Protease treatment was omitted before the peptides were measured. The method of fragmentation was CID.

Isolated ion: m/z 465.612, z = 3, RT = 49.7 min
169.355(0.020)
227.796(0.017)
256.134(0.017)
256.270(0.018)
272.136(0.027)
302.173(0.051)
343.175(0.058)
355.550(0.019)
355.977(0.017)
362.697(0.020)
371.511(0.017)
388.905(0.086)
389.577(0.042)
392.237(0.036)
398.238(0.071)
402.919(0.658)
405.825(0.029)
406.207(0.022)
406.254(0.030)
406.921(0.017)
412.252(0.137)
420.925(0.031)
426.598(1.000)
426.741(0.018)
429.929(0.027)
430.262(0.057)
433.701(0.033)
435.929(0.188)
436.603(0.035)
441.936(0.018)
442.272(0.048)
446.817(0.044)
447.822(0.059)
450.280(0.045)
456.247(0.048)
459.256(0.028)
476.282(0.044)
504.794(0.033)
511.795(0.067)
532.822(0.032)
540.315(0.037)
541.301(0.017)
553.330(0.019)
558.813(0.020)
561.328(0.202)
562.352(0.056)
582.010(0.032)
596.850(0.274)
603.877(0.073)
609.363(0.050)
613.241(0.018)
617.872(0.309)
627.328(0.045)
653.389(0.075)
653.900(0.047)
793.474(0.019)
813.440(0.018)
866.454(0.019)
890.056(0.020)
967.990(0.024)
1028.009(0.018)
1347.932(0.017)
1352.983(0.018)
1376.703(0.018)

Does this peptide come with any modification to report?
Nope.

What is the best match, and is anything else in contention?
RDAPAGRKVGLIAA (very strong, 99%)

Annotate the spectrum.
256.134 -> b5++; 272.136 -> b2+; 343.175 -> b3+; 362.697 -> b7++; 426.741 -> b8++; 476.282 -> b9++; 504.794 -> b10++; 561.328 -> b11++; 562.352 -> y12++; 609.363 -> b12-NH3++; 617.872 -> b12++; 653.389 -> b13++

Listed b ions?
b2, b3, b5, b7, b8, b9, b10, b11, b12 and b13.

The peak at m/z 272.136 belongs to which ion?
The ion b2+ gives the peak at m/z 272.136; it corresponds to the first 2 residues (RD), charge 1+.

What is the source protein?
Large ribosomal subunit protein uL2 (RPL8, P62917), residues 227 to 240.